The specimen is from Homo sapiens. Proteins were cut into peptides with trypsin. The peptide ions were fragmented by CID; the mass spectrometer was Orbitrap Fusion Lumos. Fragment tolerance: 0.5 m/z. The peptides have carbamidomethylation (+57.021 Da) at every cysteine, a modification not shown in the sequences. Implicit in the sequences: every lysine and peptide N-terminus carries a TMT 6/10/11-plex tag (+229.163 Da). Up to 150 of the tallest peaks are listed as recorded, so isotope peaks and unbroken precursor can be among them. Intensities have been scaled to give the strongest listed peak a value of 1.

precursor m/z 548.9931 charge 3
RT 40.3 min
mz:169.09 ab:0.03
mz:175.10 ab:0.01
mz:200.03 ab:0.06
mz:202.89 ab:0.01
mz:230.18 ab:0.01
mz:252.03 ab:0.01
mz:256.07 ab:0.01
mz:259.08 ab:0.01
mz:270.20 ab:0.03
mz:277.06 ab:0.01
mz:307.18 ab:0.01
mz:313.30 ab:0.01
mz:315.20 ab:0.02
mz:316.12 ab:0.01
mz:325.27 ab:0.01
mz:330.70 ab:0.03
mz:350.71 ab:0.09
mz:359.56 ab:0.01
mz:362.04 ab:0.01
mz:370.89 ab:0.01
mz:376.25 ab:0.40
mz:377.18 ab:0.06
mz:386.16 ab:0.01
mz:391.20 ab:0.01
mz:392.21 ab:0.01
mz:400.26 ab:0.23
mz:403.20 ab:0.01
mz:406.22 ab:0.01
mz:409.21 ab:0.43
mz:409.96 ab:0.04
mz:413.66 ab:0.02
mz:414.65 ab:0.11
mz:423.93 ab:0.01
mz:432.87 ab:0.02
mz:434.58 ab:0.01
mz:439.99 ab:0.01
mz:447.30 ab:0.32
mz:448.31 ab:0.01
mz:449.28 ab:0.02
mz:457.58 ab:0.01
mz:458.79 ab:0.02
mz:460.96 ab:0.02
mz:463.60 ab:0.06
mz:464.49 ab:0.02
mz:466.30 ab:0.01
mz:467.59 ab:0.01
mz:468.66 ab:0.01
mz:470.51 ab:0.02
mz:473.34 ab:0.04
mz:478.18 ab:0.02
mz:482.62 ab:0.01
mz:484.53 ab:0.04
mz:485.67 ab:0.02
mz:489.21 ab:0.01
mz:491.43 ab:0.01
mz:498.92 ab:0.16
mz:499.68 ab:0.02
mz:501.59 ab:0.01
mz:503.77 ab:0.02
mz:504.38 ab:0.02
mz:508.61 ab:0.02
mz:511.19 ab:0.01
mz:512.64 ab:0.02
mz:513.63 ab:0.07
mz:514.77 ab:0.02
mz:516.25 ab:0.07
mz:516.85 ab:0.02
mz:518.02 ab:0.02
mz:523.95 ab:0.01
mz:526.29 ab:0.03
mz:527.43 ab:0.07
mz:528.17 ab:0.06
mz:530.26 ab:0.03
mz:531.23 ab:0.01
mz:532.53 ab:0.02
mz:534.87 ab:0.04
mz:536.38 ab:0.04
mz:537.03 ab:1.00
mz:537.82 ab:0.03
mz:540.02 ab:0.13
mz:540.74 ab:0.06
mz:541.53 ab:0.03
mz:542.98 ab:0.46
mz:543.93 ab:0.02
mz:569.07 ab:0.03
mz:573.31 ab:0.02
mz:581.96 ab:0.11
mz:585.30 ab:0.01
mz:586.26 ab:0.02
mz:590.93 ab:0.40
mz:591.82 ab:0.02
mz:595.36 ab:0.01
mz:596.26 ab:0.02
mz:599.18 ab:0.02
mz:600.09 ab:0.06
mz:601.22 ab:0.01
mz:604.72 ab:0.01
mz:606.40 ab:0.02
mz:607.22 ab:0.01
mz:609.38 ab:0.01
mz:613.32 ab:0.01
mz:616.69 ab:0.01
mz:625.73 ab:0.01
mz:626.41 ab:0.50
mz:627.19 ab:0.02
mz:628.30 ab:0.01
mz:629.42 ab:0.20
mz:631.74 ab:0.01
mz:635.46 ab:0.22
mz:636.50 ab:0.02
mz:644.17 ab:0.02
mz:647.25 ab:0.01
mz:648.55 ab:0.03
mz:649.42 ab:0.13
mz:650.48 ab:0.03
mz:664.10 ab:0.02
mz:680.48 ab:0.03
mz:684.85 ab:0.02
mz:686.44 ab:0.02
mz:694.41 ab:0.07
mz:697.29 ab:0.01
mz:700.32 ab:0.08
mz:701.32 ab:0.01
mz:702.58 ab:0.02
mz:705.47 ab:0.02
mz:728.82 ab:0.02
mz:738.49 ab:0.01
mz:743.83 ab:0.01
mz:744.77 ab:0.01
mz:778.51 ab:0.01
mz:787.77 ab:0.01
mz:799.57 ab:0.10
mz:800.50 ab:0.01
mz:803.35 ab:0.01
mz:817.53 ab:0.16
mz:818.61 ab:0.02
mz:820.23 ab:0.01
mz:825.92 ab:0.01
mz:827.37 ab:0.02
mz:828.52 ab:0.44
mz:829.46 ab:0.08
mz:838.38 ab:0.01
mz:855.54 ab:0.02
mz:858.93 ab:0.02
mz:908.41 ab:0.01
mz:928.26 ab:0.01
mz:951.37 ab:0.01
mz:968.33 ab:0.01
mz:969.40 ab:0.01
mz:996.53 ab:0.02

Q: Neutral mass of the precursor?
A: 1643.957 Da, which is the difference m/z − 1.00728 multiplied by 3.

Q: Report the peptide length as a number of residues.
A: 12 residues.

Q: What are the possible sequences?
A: SQAIAQPATTAK
How sure: very strong, 99%
Other possibilities: none

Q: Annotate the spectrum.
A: 350.71 [b5(2+)], 376.25 [y1], 377.18 [y1 M+1], 400.26 [y6-H2O(2+)], 409.21 [y6(2+)], 414.65 [b6(2+)], 447.30 [y2], 448.31 [y2 M+1], 473.34 [y7(2+)], 498.92 [b8(2+)], 516.25 [b3], 542.98 [parent-H2O(3+)], 590.93 [b10-H2O(2+)], 626.41 [b11-H2O(2+)], 629.42 [b4], 635.46 [b11(2+)], 649.42 [y4], 650.48 [y4 M+1], 799.57 [y6-H2O], 800.50 [y6-H2O M+1], 817.53 [y6], 818.61 [y6 M+1], 828.52 [b6], 829.46 [b6 M+1]

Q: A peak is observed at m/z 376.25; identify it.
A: The ion at m/z 376.25 is y1, corresponding to the last residue (K), charge 1+.

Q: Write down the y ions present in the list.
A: y1, y2, y4, y6 and y7.

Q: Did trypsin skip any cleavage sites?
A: No, none.